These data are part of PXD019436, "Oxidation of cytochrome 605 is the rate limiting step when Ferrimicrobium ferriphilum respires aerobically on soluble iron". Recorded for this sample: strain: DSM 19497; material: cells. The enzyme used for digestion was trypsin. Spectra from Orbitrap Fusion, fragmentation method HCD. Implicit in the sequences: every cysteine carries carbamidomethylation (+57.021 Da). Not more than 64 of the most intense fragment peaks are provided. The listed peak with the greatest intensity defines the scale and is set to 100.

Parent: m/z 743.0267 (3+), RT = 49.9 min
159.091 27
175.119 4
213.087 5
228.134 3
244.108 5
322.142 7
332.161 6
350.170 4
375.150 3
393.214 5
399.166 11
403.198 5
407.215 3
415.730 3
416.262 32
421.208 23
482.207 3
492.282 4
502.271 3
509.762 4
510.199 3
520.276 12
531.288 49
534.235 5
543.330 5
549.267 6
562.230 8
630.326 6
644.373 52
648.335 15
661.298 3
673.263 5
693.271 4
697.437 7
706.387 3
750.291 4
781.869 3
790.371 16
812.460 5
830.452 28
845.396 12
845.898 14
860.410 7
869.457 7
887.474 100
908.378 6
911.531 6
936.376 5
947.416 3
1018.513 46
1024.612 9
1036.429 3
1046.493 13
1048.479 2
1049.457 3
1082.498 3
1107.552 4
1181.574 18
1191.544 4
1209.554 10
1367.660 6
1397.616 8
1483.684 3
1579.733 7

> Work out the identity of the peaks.
y8: 887.47
y6: 644.37
y5: 531.29
y9: 1018.51
y4: 416.26
y7: 830.45
imm W: 159.09
b4: 421.21
y10: 1181.57
y13++: 790.37
b6: 648.34
y14-H2O++ isotope: 845.90
b9: 1046.49
y14-H2O++: 845.40
b5: 520.28
int PDW: 399.17
b10: 1209.55
b12: 1397.62
int PDWY: 562.23
b8: 860.41
int SYA: 322.14
y13: 1579.73
y8-H2O: 869.46
b3-H2O: 332.16
y11: 1367.66
b6-H2O: 630.33
a4: 393.21
b4-H2O: 403.20
int GW: 244.11
int PD: 213.09
a5: 492.28
b3: 350.17
int PDWYM: 693.27
y1: 175.12
int PDWYMG: 750.29
b10-H2O: 1191.54
y9++: 509.76
b5-H2O: 502.27
y7-NH3++: 407.22
int MGW: 375.15
int VQ: 228.13
y7++: 415.73

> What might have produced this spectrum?
  VSYAVQPDWYMGWLDGALR	almost certain, 99%

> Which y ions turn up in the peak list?
y1, y4, y5, y6, y7, y8, y9, y10, y11 and y13.